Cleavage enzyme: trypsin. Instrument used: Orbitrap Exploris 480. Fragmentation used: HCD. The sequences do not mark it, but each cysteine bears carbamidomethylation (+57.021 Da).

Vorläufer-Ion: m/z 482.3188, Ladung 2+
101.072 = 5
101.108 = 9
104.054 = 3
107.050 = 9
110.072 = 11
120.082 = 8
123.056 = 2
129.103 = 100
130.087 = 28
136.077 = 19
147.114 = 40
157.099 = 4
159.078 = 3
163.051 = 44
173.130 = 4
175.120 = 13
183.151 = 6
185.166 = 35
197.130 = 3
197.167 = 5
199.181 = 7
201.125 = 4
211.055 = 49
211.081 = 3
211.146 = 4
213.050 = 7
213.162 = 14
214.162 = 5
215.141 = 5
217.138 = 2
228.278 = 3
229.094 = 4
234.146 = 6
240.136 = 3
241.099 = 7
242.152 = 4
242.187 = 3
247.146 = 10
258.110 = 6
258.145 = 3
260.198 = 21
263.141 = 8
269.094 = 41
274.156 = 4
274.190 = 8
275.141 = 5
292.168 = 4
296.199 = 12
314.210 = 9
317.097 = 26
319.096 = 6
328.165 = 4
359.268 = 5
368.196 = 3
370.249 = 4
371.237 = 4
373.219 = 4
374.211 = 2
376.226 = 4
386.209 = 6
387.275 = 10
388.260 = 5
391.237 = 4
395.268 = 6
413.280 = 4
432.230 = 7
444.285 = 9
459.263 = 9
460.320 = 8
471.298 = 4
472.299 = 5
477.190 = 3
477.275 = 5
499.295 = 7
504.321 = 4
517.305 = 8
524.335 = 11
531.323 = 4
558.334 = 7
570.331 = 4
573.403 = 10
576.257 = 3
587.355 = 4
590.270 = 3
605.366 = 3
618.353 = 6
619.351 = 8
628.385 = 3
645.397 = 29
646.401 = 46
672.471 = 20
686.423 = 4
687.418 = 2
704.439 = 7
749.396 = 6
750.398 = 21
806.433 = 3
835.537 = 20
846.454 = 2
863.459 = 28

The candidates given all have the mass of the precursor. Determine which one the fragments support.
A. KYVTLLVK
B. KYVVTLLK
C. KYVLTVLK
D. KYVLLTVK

C = KYVLTVLK.

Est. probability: 99%
Peak labels:
ion	m/z
a1	101.11
y1-H2O	129.10
y1-NH3	130.09
Imm-Y	136.08
y1	147.11
y2-H2O	242.19
y2	260.20
b2-H2O	274.16
b2-NH3	275.14
b2	292.17
int VLT-H2O	296.20
int VLT	314.21
y3	359.27
b3-NH3	374.21
int YVL	376.23
b3	391.24
int VLTV	413.28
y4	460.32
int YVLT	477.28
b4	504.32
y5	573.40
b5-H2O	587.36
b5	605.37
y6	672.47
b6-H2O	686.42
b6-NH3	687.42
b6	704.44
y7	835.54